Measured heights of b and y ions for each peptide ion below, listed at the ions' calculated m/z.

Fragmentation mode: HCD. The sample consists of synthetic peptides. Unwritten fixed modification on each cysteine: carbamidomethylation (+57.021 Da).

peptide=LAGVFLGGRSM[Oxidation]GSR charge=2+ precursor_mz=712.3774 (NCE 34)
175.119 32 y1
185.128 2 b2
242.150 5 b3
262.151 1 y2
341.218 3 b4
658.392 14 b7
709.341 7 y6
715.414 100 b8
766.362 5 y7
823.384 7 y8
958.547 2 b10

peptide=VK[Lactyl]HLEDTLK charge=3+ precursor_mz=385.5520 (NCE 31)
147.113 100 y1
260.197 8 y2
300.192 4 b2
359.703 3 y6^2+
397.706 20 b6^2+
428.232 13 y7^2+
437.251 40 b3
448.230 16 b7^2+
504.772 4 b8^2+
528.290 68 y8^2+
550.335 5 b4
605.314 26 y5
679.377 3 b5
718.398 6 y6
794.404 7 b6
855.457 1 y7
895.452 9 b7

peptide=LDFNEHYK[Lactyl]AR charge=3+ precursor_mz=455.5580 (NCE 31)
175.119 84 y1
229.118 42 b2
246.156 30 y2
305.171 3 y4^2+
373.701 16 y5^2+
376.187 1 b3
495.244 38 y7^2+
568.778 49 y8^2+
609.336 86 y4
626.291 100 y9^2+
746.394 41 y5
875.437 11 y6
989.480 7 y7

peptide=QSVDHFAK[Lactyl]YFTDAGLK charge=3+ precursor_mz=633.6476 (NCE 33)
147.113 36 y1
159.113 2 y3^2+
216.098 6 b2
260.197 17 y2
317.218 28 y3
388.255 73 y4
493.241 4 b8^2+
503.282 30 y5
557.793 3 y9^2+
567.252 10 b5
604.330 86 y6
714.321 6 b6
735.375 3 y12^2+
751.398 98 y7
785.358 100 b7
842.422 6 y14^2+
885.938 4 y15^2+
914.462 85 y8
985.474 10 b8
1114.578 21 y9
1148.537 4 b9
1185.615 19 y10
1332.683 12 y11

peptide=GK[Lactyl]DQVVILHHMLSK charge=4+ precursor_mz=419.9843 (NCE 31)
129.576 5 b2^2+
147.113 62 y1
187.090 14 b3^2+
234.145 71 y2
251.119 7 b4^2+
258.145 79 b2
289.162 2 y7^3+
308.168 13 y5^2+
326.857 6 y8^3+
347.229 22 y3
359.879 2 y9^3+
373.172 59 b3
376.697 97 y6^2+
406.729 4 b7^2+
433.239 100 y7^2+
478.269 23 y4
489.781 71 y8^2+
501.230 79 b4
539.315 61 y9^2+
588.850 5 y10^2+
600.299 54 b5
615.328 65 y5
699.367 1 b6
752.387 44 y6
812.451 3 b7
865.471 29 y7
978.555 6 y8

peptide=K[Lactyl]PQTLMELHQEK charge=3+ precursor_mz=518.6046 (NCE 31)
147.113 65 y1
264.145 16 b4^2+
271.140 35 y4^2+
276.155 24 y2
298.176 45 b2
327.682 20 y5^2+
386.207 28 b6^2+
392.203 13 y6^2+
404.214 45 y3
426.235 35 b3
450.728 1 b7^2+
457.724 14 y7^2+
514.266 4 y8^2+
527.282 29 b4
541.273 60 y4
564.790 15 y9^2+
575.800 10 b9^2+
628.819 11 y10^2+
639.829 4 b10^2+
640.366 48 b5
654.357 37 y5
677.345 100 y11^2+
704.350 16 b11^2+
771.407 19 b6
783.400 46 y6
900.450 16 b7
914.440 41 y7
1013.534 8 b8
1027.524 12 y8
1128.572 31 y9
1256.630 4 y10

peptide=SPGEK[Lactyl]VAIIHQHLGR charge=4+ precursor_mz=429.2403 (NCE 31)
175.119 33 y1
185.092 35 b2
232.140 23 y2
241.645 1 y4^2+
242.114 9 b3
249.805 3 y6^3+
286.140 12 b5^2+
287.500 7 y7^3+
325.195 14 y8^3+
345.224 27 y3
348.874 1 y9^3+
371.156 25 b4
374.204 97 y6^2+
430.746 85 y7^2+
448.602 3 y11^3+
482.283 62 y4
487.288 48 y8^2+
510.623 9 y13^3+
522.807 100 y9^2+
542.974 6 y14^3+
571.272 52 b5
572.341 30 y10^2+
610.342 58 y5
670.341 29 b6
672.399 6 y11^2+
736.920 4 y12^2+
741.378 2 b7
747.401 37 y6
770.418 3 b14^2+
854.462 1 b8
860.485 5 y7

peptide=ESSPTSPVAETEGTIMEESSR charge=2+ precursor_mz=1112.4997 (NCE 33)
175.119 13 y1
349.183 10 y3
478.226 10 y4
607.268 11 y5
738.309 18 y6
851.393 11 y7
1009.462 36 y9
1138.505 17 y10
1239.552 41 y11
1368.595 35 y12
1439.632 69 y13
1538.700 16 y14
1635.753 100 y15
1722.785 10 y16

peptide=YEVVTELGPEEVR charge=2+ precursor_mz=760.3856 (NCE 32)
175.119 97 y1
274.187 12 y2
293.113 100 b2
392.182 26 b3
403.230 4 y3
491.250 8 b4
515.264 6 y9^2+
564.798 3 y10^2+
614.333 1 y11^2+
629.325 26 y5
686.347 76 y6
799.431 30 y7
928.473 20 y8
1029.521 62 y9
1128.589 62 y10
1227.658 18 y11
1345.652 5 b12

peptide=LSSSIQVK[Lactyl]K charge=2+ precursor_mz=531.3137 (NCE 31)
147.113 60 y1
201.123 87 b2
288.155 7 b3
344.224 10 y5^2+
347.229 88 y2
375.187 10 b4
387.740 7 y6^2+
446.297 44 y3
574.356 56 y4
616.330 1 b6
687.440 36 y5
715.398 9 b7
774.472 40 y6
861.504 100 y7
948.536 82 y8

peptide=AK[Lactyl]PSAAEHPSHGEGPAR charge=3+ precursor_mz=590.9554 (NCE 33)
175.119 7 y1
272.160 25 b2
400.230 11 y4
454.223 5 y9^2+
522.752 11 y10^2+
586.294 8 y6
622.792 12 y12^2+
701.827 16 y14^2+
750.353 100 y15^2+
907.438 65 y9
1044.497 14 y10
1173.540 6 y11

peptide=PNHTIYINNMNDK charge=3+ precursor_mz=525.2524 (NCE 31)
147.113 13 y1
175.085 5 b3^2+
212.103 5 b2
225.608 6 b4^2+
262.140 12 y2
282.150 8 b5^2+
311.137 1 y5^2+
349.162 12 b3
363.682 6 b6^2+
368.158 3 y6^2+
376.183 24 y3
420.224 3 b7^2+
424.700 3 y7^2+
450.210 24 b4
477.246 1 b8^2+
507.223 21 y4
534.267 2 b9^2+
563.294 29 b5
621.266 43 y5
681.827 1 y11^2+
726.357 40 b6
735.309 100 y6
738.849 2 y12^2+
839.441 5 b7
848.393 75 y7
953.484 2 b8
1011.456 4 y8
1067.527 1 b9

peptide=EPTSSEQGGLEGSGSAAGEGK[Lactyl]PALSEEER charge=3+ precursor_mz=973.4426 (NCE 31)
175.119 10 y1
304.162 5 y2
328.150 1 b3
415.182 2 b4
433.204 6 y3
465.730 12 y8^2+
502.214 1 b5
562.247 4 y4
565.788 2 y9^2+
631.257 2 b6
649.279 21 y5
722.849 1 y13^2+
758.368 2 y14^2+
759.316 2 b7
762.363 9 y6
816.337 3 b8
830.395 1 y16^2+
833.400 2 y7
873.358 4 b9
930.453 100 y8
986.443 7 b10
1043.464 1 b22^2+
1115.485 6 b11
1130.569 4 y9
1144.536 1 y23^2+
1187.590 13 y10
1243.562 1 b26^2+
1259.539 3 b13
1316.560 4 b14
1373.654 10 y12
1403.592 1 b15
1444.691 7 y13
1474.629 1 b16
1515.729 1 y14
1545.666 2 b17
1659.782 1 y16
1731.730 1 b19
1788.752 1 b20